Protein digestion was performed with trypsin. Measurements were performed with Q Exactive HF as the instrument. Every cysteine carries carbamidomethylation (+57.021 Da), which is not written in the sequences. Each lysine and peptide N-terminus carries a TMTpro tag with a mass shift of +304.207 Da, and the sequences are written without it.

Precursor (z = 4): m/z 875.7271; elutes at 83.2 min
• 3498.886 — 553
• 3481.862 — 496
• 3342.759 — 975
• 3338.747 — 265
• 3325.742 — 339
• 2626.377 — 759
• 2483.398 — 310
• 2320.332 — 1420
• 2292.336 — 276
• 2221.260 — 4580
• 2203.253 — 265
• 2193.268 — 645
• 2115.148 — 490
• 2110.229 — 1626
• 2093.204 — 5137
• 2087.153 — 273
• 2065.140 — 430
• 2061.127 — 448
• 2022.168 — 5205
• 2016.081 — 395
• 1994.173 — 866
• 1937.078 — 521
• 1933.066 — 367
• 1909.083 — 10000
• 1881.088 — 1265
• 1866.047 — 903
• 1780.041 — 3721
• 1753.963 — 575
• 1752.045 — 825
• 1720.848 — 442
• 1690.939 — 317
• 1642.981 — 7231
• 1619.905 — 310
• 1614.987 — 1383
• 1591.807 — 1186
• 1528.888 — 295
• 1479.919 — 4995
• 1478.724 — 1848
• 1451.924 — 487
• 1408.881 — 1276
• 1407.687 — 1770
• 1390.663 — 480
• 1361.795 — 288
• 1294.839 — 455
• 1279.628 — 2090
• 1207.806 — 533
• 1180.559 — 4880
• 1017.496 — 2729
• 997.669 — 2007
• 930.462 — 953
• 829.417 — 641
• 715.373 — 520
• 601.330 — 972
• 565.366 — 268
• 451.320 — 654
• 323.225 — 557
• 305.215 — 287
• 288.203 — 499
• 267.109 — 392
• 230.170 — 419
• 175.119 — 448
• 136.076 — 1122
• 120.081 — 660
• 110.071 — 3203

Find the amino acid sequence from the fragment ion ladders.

The precursor's neutral mass is 3498.879 Da, given m/z 875.7271 and charge 4+.

For the y series, read from the C-terminus and start from water plus a proton (19.018):
y1 175.119: +156.101 = R
y2 288.203: +113.084 = L/I
y? 601.330: +313.127 = a gap of unknown composition
y? 715.373: +114.043 = N
y? 829.417: +114.044 = N
y? 930.462: +101.045 = T
y? 1017.496: +87.034 = S
y? 1180.559: +163.063 = Y
y? 1279.628: +99.069 = V
y? 1407.687: +128.059 = Q
y? 1478.724: +71.037 = A
y? 1591.807: +113.083 = L/I
y? 1720.848: +129.041 = E
Step from the final y ion to the whole peptide (MH+): 1779.04 = a gap of unknown composition

Stepping through the b ions from the N-terminus, beginning from a proton (1.007):
b2 565.366: +564.359 = a gap that fits F + L/I, after taking off the terminal +304.21 (order open)
b3 997.669: +432.303 = K(+304.21)
b5 1207.806: +210.137 = a gap that fits L/I + P (order open)
b6 1294.839: +87.033 = S
b7 1408.881: +114.042 = N
b8 1479.919: +71.038 = A
b9 1642.981: +163.062 = Y
b10 1780.041: +137.060 = H
b11 1909.083: +129.042 = E
b12 2022.168: +113.085 = L/I
b13 2093.204: +71.036 = A
b14 2221.260: +128.056 = Q
b15 2320.332: +99.072 = V
b16 2483.398: +163.066 = Y

The steps fix <gap 564.359>K<gap 210.137>SNAYHELAQVYSTNN<gap 313.127>LR, where a mass stands for residues that they leave open. Each L may be isoleucine.

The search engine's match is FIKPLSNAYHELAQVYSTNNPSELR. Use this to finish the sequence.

564.359 Da is (+304.21)-FI, whose residues add up to 564.360.
210.137 Da is PL, whose residues add up to 210.137.
313.127 Da is PSE, whose residues add up to 313.127.
The peptide's calculated mass is 3498.876 Da.

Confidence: near certain, 99%
Matched peaks: y1 175.12 | y2 288.20 | y5 601.33 | y6 715.37 | y7 829.42 | y8 930.46 | y9 1017.50 | y10 1180.56 | y11 1279.63 | y12 1407.69 | y13 1478.72 | y14 1591.81 | y15 1720.85 | b2 565.37 | b3 997.67 | b5 1207.81 | b6 1294.84 | b7 1408.88 | b8 1479.92 | b9 1642.98 | b10 1780.04 | b11 1909.08 | b12 2022.17 | b13 2093.20 | b14 2221.26 | b15 2320.33 | b16 2483.40 | y12-17 1390.66 | b14-18 2203.25 | a8 1451.92 | a9 1614.99 | a10 1752.05 | a11 1881.09 | a12 1994.17 | a14 2193.27 | a15 2292.34 | internal HE 267.11 | H immonium 110.07 | F immonium 120.08 | Y immonium 136.08 | cleaved tag 305.22